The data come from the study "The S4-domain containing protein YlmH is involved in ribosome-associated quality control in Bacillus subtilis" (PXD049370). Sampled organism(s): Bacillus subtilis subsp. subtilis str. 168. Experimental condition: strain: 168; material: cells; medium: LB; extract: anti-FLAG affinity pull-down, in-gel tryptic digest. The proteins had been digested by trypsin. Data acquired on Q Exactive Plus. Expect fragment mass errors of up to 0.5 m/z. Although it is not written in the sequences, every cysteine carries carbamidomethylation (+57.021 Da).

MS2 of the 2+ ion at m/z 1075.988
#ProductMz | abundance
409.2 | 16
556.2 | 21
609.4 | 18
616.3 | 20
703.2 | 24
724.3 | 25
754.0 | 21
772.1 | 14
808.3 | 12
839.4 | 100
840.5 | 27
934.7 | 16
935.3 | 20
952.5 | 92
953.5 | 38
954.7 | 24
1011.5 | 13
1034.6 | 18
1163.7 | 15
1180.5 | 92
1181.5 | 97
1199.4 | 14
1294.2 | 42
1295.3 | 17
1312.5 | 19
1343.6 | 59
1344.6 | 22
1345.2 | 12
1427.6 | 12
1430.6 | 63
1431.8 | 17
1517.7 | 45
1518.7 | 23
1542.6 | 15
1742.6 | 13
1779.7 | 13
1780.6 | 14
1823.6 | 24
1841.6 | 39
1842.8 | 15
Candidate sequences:
#1 ELQ[+0.9840]DM[+15.9949]SSYDLLDDSIVYK (95%)
Modified residues: deamidation on Q3 and oxidation on M5
Calculated monoisotopic mass: 2149.9613 Da
Matched intensity: 80%
Backbone bonds with an ion: 13 of 17
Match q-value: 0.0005
Protein match: DNA integrity scanning protein DisA (disA, P37573)
Protein positions: 258-275
Neutral mass: 2149.961 Da
Fragment annotation:
y3	409.2
y5	609.4
b5-H2O	616.3
b6-H2O	703.2
y6	724.3
b7	808.3
y7	839.4
y7 M+1	840.5
y8	952.5
y8 M+1	953.5
y16²⁺	954.7
y17²⁺	1011.5
y10	1180.5
b10-H2O	1181.5
b10	1199.4
b11	1312.5
y11	1343.6
y11 M+1	1344.6
b12	1427.6
y12	1430.6
y12 M+1	1431.8
y13	1517.7
y13 M+1	1518.7
b13	1542.6
b15	1742.6
y15	1779.7
y15 M+1	1780.6
b16	1841.6